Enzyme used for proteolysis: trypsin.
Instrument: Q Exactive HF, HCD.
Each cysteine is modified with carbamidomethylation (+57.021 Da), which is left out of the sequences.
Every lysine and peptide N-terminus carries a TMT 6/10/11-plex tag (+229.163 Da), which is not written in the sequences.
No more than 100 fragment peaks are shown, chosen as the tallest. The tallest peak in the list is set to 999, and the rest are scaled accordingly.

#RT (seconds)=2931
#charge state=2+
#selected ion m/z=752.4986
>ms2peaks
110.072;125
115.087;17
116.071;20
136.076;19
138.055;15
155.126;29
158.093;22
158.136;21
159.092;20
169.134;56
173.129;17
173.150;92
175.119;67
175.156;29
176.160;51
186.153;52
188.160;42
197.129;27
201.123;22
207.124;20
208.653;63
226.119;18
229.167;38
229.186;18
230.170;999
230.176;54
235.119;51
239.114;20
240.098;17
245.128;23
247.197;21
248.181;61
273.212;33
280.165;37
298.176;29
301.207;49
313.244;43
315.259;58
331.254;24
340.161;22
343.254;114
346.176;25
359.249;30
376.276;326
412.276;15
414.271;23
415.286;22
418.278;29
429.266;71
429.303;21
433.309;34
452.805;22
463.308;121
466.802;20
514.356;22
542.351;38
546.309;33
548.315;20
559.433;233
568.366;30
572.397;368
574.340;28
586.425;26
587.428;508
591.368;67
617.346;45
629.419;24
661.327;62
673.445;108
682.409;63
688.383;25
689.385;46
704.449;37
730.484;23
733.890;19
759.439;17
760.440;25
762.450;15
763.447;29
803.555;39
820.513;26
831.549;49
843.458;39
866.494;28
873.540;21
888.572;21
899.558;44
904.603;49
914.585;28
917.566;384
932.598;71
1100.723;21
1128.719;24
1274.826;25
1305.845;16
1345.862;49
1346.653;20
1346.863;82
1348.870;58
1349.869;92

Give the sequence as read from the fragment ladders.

Converting the precursor at m/z 752.4986 (2+) to neutral mass gives 1502.983 Da.

y series from the C-terminal end, starting value H2O + H+ (19.018):
y1 376.276: +357.258 = K(+229.16)
y3 572.397: +196.121 = possibly P + V
y4 673.445: +101.048 = T
y5 820.513: +147.068 = F
y6 917.566: +97.053 = P
What remains between the final y ion and the whole peptide (MH+)? 586.42 = K(+229.16) with the terminal +229.16

The b series goes from the N-terminus, and its starting value is a proton (1.007):
b1 587.428: +586.421 = K(+229.16) with the terminal +229.16
b3 831.549: +244.121 = possibly F + P, or L/I + M
b4 932.598: +101.049 = T
b6 1128.719: +196.121 = possibly P + V
MH+ minus water minus the last b ion: 357.26 = K(+229.16)

Combined: KPFT(196.121 Da)K. These steps give only the mass of each gap.

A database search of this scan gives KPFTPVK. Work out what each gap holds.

PV weighs 196.121, for the gap of 196.121.
The whole peptide comes to 1502.979 Da, against 1502.983 measured.

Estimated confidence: high
Peak assignments:
mz,ion
376.276,y1 +K
572.397,y3 +PV
673.445,y4 +T
820.513,y5 +F
917.566,y6 +P
587.428,b1 +K
831.549,b3 +PF
932.598,b4 +T
466.802,b4++
1128.719,b6 +PV
359.249,y1-NH3
899.558,y6-H2O
914.585,b4-H2O
559.433,a1
803.555,a3
904.603,a4
1100.723,a6
280.165,int(TPV-H2O)
298.176,int(TPV)
346.176,int(PFT)
230.170,whole tag